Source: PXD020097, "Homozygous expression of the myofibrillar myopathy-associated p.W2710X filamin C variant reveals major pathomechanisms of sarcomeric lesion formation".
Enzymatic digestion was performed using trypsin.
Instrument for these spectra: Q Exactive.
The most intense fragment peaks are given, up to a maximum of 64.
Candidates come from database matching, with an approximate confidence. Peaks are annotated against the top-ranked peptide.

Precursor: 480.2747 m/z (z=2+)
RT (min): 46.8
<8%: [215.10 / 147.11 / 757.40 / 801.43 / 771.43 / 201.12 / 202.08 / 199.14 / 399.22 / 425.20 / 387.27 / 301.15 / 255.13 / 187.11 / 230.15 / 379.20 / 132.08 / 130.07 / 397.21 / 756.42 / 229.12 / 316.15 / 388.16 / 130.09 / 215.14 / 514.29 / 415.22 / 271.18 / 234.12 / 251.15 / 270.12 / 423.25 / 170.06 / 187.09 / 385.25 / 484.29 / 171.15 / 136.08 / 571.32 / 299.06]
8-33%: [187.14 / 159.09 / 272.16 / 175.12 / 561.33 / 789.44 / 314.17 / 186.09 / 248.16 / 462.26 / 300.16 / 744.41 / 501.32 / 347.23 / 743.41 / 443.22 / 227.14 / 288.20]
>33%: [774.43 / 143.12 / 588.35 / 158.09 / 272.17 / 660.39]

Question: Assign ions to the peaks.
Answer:
- 147.11: y1
- 248.16: y2
- 347.23: y3
- 462.26: y4
- 561.33: y5
- 660.39: y6
- 789.44: y7
- 300.16: b2
- 399.22: b3
- 130.09: y1-NH3
- 230.15: y2-H2O
- 771.43: y7-H2O
- 143.12: a1
- 272.16: a2
- 314.17: int. VVD
- 316.15: int. DVT
- 415.22: int. VDVT
- 443.22: int. EVVD

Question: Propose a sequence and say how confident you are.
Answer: [+57.0215]-LEVVDVTK
How sure: probable, 85%

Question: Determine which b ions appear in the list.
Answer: b2 and b3.

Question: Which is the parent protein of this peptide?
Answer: Titin (Ttn, A2ASS6), residues 31430 to 31437.

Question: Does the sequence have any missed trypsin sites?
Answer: Zero.

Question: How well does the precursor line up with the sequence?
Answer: By calculation the m/z is 480.2740, which means an error of +1.4 ppm.